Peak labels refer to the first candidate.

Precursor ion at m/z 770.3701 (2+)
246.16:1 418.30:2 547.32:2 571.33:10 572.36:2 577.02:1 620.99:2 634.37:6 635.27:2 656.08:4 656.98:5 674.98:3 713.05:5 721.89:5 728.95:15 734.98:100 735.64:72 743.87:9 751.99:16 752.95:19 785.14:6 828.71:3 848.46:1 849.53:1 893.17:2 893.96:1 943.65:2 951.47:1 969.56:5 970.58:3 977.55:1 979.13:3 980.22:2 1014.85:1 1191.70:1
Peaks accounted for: none
Match: no peptide assigned
Measured neutral mass: 1538.726 Da

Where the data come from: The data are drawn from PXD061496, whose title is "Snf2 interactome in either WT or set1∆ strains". The biological material was derived from Saccharomyces cerevisiae. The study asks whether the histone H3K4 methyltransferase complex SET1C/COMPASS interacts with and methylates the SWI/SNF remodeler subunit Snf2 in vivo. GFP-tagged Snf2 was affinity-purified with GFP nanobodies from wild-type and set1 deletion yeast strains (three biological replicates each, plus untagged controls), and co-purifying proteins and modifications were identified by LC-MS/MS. For digestion, trypsin was used. Instrument | Orbitrap Fusion. Fragments were measured at unit resolution, so match them within 0.5 m/z.